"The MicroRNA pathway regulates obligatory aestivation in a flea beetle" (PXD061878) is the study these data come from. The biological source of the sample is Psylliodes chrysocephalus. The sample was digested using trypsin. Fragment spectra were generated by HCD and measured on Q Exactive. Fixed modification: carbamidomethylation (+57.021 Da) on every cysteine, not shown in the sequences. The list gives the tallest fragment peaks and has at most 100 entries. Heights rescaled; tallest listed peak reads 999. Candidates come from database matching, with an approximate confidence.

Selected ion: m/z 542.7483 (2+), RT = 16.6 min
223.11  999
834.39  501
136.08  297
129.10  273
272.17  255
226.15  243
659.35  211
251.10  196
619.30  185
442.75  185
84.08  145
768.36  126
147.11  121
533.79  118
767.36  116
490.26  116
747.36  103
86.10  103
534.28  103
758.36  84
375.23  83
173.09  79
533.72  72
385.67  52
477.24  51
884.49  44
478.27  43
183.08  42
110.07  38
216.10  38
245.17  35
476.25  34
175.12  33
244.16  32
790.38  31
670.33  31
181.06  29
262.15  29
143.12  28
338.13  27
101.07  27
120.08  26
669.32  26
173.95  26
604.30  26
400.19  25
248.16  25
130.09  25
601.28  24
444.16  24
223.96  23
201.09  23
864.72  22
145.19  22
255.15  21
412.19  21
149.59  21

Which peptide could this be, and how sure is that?
1. SYSQEDLSR (confident, 99%)

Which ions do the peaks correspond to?
175.12,y1
262.15,y2
375.23,y3
490.26,y4
619.30,y5
747.36,y6
834.39,y7
251.10,b2
338.13,b3
601.28,y5-H2O
223.11,a2
216.10,internal-SQ
86.10,imm(L/I)
101.07,imm(Q)
136.08,imm(Y)
Another precursor seems to contribute: KQDEVSAVYQNQSK [z=3] - y1 147.11, y4 476.25, y5 604.30, b7 758.36, y6 767.36